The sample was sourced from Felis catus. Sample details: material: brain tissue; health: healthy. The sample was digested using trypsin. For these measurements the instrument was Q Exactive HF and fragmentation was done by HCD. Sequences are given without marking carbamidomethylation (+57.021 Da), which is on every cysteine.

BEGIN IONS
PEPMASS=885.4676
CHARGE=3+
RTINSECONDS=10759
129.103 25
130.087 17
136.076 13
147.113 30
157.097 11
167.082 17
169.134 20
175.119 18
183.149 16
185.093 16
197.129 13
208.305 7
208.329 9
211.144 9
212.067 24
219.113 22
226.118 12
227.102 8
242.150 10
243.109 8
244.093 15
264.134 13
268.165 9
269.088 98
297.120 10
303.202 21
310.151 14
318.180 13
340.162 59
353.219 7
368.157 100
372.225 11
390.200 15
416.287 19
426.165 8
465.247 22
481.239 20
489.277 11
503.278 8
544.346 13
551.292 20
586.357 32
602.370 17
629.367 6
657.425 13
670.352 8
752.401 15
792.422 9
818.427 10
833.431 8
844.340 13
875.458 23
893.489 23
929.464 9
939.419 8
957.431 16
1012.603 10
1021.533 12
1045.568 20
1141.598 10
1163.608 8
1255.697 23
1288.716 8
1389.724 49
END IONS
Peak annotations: 157.097 a2+, 167.082 b2-H2O+, 175.119 y1+, 185.093 b2+, 242.150 internal GAL, 243.109 internal AGGG, 244.093 internal GGE, 268.165 internal PLG, 368.157 b5-H2O+, 489.277 y5+, 602.370 y6+, 818.427 y8+, 844.340 b11+, 875.458 y9+, 939.419 b12-H2O+, 957.431 b12+, 1045.568 y11+, 1255.697 y13+
Proposed peptide: SPGGSSGGEGALIAGGGSPLGLGTDIGGSIR
Conf.: fairly confident
Other possibilities: -
Mods: none; Calculated monoisotopic mass: 2653.3307 Da; Mass error: +18.9 ppm; Intensity explained: 30%; Bond coverage: 10 of 30; Protein match: fatty acid amide hydrolase (FAAH, A0ABI8A8D0); Neutral mass: 2653.381 Da